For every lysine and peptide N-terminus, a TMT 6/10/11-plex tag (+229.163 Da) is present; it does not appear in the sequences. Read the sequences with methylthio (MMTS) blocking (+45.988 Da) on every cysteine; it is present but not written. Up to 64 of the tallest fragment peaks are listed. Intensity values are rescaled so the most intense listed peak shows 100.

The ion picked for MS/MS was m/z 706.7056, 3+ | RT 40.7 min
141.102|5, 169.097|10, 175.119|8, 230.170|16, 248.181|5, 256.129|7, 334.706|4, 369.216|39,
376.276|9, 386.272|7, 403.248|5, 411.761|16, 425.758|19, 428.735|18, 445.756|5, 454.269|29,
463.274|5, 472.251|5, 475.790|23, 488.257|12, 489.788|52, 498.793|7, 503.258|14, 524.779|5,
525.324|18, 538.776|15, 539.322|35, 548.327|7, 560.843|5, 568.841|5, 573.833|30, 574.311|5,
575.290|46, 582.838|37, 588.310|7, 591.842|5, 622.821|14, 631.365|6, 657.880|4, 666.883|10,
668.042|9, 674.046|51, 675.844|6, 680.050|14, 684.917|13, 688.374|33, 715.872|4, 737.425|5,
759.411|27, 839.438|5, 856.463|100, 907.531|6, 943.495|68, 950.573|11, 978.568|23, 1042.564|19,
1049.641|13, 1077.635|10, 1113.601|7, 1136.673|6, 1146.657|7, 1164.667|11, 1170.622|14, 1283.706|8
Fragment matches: [(856.46, "y9"), (943.50, "y10"), (489.79, "b9-H3PO4²⁺"), (674.05, "precursor-H3PO4³⁺"), (575.29, "y6"), (369.22, "b6-H3PO4²⁺"), (582.84, "b11-H3PO4²⁺"), (539.32, "b10-H3PO4²⁺"), (688.37, "y7"), (454.27, "b8-H3PO4²⁺"), (759.41, "y8"), (978.57, "b9-H3PO4"), (1042.56, "y11"), (425.76, "b7-H3PO4²⁺"), (428.74, "y9²⁺"), (230.17, "intact tag"), (538.78, "b9²⁺"), (1170.62, "y13"), (503.26, "b8²⁺"), (622.82, "b11-H2O²⁺"), (488.26, "y5"), (1164.67, "b11-H3PO4"), (1077.64, "b10-H3PO4"), (666.88, "b13-H3PO4²⁺"), (169.10, "int PA"), (175.12, "y1"), (1283.71, "y14"), (386.27, "b1"), (588.31, "b10²⁺"), (1113.60, "y12"), (256.13, "int SPA"), (907.53, "b8-H3PO4"), (631.37, "b12-H3PO4²⁺"), (737.43, "b6-H3PO4"), (472.25, "y10²⁺"), (839.44, "y9-NH3"), (141.10, "int PA-CO"), (334.71, "b5²⁺"), (715.87, "b13²⁺")]
Sequences that fit:
1) RPAGGS[Phospho]LGAVSPALSGGQAR (prob. 99%)
PTMs: phosphorylation on S6; Chemical formula: C83[13C]4H150N28[15N]O30P; Monoisotopic mass: 2117.0946 Da; Share of listed intensity explained: 77%; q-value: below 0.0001; Precursor neutral mass: 2117.095 Da

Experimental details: The sample was sourced from Mus musculus. Sample details: strain: C57BL/6J; material: quadriceps muscle; extract: TiO2 phosphopeptide enrichment (acetyl-lysine flow-through); sex: male; mixed groups: young, aged, aged + Corylin, pooled reference. The digest was prepared with trypsin. Acquired on Orbitrap Fusion Lumos.